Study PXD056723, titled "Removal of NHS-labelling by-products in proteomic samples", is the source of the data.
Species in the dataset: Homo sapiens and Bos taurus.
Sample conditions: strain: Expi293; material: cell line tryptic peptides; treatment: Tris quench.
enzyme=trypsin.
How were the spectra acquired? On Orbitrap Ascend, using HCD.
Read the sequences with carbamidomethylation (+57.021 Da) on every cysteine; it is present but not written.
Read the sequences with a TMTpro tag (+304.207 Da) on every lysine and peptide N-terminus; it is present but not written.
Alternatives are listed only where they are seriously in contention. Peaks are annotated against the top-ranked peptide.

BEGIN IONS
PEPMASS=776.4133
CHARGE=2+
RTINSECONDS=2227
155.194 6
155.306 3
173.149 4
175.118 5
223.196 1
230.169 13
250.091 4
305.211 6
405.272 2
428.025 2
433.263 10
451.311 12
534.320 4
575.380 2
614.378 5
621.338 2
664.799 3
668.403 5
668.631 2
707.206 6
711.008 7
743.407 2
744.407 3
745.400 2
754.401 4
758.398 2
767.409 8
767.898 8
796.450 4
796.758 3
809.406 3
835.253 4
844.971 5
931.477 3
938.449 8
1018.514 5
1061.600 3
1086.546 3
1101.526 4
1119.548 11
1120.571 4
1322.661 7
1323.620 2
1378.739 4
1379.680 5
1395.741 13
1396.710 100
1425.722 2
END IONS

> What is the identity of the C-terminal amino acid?
Lysine, K.

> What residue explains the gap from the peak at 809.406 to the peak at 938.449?
Measured gap 129.043 versus residue mass 129.043: a match to glutamate (E).

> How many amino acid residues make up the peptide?
The peptide has 8 residues.

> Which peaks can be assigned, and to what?
m/z 451.311: y1
m/z 614.378: y2
m/z 743.407: y3
m/z 931.477: y5
m/z 1018.514: y6
m/z 1119.548: y7
m/z 433.263: b1
m/z 534.320: b2
m/z 621.338: b3
m/z 809.406: b5
m/z 938.449: b6
m/z 1101.526: b7
m/z 405.272: a1
m/z 767.409: precursor-H2O²⁺
m/z 767.898: precursor-NH3²⁺
m/z 305.211: whole tag

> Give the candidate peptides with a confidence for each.
QTSGMEYK
Probability: 99%

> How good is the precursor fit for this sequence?
Expected m/z 776.4203; deviation -9.0 ppm.

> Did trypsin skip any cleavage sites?
Zero missed sites.

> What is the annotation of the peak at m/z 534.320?
The ion at m/z 534.320 is b2, corresponding to the first 2 residues (QT), charge 1+.

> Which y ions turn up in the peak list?
y1, y2, y3, y5, y6 and y7.